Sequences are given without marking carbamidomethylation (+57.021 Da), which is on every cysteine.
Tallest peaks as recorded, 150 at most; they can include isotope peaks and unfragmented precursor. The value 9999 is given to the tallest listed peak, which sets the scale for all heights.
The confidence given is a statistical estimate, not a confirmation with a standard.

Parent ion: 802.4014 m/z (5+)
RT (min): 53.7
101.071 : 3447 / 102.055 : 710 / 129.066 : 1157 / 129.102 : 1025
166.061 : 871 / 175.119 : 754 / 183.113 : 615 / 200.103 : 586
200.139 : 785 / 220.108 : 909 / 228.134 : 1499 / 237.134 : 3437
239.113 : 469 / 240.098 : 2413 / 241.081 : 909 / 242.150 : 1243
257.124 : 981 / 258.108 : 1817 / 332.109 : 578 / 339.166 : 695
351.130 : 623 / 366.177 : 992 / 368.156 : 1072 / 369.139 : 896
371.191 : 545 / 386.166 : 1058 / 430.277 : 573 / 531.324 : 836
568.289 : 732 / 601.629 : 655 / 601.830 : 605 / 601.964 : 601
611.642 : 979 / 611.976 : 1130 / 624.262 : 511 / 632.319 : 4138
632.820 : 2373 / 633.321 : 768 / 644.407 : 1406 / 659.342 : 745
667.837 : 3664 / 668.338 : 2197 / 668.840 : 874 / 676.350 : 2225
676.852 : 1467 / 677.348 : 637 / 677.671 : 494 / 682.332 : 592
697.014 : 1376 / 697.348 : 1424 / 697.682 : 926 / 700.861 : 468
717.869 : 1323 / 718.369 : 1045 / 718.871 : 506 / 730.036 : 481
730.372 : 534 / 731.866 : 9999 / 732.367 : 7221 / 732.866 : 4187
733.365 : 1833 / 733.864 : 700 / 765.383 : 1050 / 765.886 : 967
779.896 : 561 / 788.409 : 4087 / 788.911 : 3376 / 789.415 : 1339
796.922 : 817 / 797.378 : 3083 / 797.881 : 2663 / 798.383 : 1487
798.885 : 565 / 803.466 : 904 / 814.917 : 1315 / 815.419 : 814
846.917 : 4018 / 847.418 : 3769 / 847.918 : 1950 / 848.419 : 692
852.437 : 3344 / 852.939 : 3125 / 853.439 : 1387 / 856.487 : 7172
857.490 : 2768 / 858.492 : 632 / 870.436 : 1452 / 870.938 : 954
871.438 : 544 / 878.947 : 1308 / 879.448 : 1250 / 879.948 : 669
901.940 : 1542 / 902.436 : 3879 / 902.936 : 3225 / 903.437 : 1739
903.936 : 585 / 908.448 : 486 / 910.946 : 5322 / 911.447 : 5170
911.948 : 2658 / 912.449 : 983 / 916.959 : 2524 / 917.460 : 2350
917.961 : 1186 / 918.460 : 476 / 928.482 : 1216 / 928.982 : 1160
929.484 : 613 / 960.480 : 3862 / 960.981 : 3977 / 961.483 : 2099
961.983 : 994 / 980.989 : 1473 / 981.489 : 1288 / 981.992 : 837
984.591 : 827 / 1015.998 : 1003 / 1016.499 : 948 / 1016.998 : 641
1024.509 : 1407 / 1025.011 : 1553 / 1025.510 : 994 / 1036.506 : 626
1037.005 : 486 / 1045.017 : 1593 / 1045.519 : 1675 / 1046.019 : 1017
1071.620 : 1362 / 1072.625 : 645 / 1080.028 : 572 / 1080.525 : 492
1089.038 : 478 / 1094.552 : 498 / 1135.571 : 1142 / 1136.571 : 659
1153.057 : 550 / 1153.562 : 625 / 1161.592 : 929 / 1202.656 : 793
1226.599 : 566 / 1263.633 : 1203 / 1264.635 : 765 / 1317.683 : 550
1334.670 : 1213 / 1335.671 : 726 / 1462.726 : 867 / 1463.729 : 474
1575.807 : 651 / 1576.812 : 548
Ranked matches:
1. VHEEEIRELQAQLQEQQVQVEM[Oxidation]DMSKPDLTAALR (confident, 99%)
Modifications: oxidation on M22; Formula: C168H279N49O60S2; Matched intensity: 89%; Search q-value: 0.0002; Protein's organism: Homo sapiens; Neutral mass: 4006.971 Da
Peak annotations: 101.071: Imm-Q, 102.055: Imm-E, 175.119: y1, 200.103: int(QA), 200.139: int(QV-CO), 228.134: int(QV), 237.134: b2, 240.098: int(QE-H2O), 242.150: int(LQ), 257.124: int(QQ), 258.108: int(QE), 366.177: b3, 368.156: int(QEQ-H2O), 371.191: int(ELQ), 386.166: int(QEQ), 430.277: y4, 531.324: y5, 568.289: b9++, 601.830: y11++, 611.642: b15+++, 611.976: b15+++ isotope, 624.262: b5, 632.319: b10++, 632.820: b10++ isotope, 633.321: b10++ 2nd isotope, 644.407: y6, 659.342: y12++, 667.837: b11++, 668.338: b11++ isotope, 668.840: b11++ 2nd isotope, 697.014: b17+++, 697.348: b17+++ isotope, 697.682: b17+++ 2nd isotope, 730.036: b18+++, 730.372: b18+++ isotope, 731.866: b12++, 732.367: b12++ isotope, 732.866: b12++ 2nd isotope, 733.365: b12++ 3rd isotope, 765.383: y14-CH4SO++, 765.886: y14-CH4SO++ isotope, 779.896: b13-NH3++, 788.409: b13++, 788.911: b13++ isotope, 789.415: b13++ 2nd isotope, 797.378: y14++, 797.881: y14++ isotope, 798.383: y14++ 2nd isotope, 798.885: y14++ 3rd isotope, 814.917: y15-CH4SO++, 815.419: y15-CH4SO++ isotope, 846.917: y15++, 847.418: y15++ isotope, 847.918: y15++ 2nd isotope, 848.419: y15++ 3rd isotope, 852.437: b14++, 852.939: b14++ isotope, 853.439: b14++ 2nd isotope, 856.487: y8, 857.490: y8 isotope, 858.492: y8 2nd isotope, 878.947: y16-CH4SO++, 879.448: y16-CH4SO++ isotope, 879.948: y16-CH4SO++ 2nd isotope, 901.940: y16-H2O++, 902.436: y16-NH3++, 902.936: y16-NH3++ isotope, 903.437: y16-NH3++ 2nd isotope, 903.936: y16-NH3++ 3rd isotope, 908.448: b15-NH3++, 910.946: y16++, 911.447: y16++ isotope, 911.948: y16++ 2nd isotope, 912.449: y16++ 3rd isotope, 916.959: b15++, 917.460: b15++ isotope, 917.961: b15++ 2nd isotope, 918.460: b15++ 3rd isotope, 928.482: y17-CH4SO++, 928.982: y17-CH4SO++ isotope, 929.484: y17-CH4SO++ 2nd isotope, 960.480: y17++, 960.981: y17++ isotope, 961.483: y17++ 2nd isotope, 961.983: y17++ 3rd isotope, 980.989: b16++, 981.489: b16++ isotope, 981.992: b16++ 2nd isotope, 984.591: y9, 1015.998: y18-NH3++, 1016.499: y18-NH3++ isotope, 1016.998: y18-NH3++ 2nd isotope, 1024.509: y18++, 1025.011: y18++ isotope, 1025.510: y18++ 2nd isotope, 1036.506: b17-NH3++, 1037.005: b17-NH3++ isotope, 1045.017: b17++, 1045.519: b17++ isotope, 1046.019: b17++ 2nd isotope, 1071.620: y10, 1072.625: y10 isotope, 1080.028: y19-NH3++, 1080.525: y19-NH3++ isotope, 1094.552: b18++, 1135.571: b9, 1136.571: b9 isotope, 1153.057: y20++, 1153.562: y20++ isotope, 1202.656: y11, 1263.633: b10, 1264.635: b10 isotope, 1317.683: y12, 1334.670: b11, 1335.671: b11 isotope, 1462.726: b12, 1463.729: b12 isotope, 1575.807: b13, 1576.812: b13 isotope

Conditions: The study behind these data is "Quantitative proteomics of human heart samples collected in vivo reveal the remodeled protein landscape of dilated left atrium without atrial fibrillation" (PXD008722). The sample under study is from Homo sapiens. The sample: material: right atrium biopsy; clinical group: mitral valve regurgitation; fraction: 8. Protein cleavage by trypsin. MS instrument: Q Exactive | fragmentation: HCD.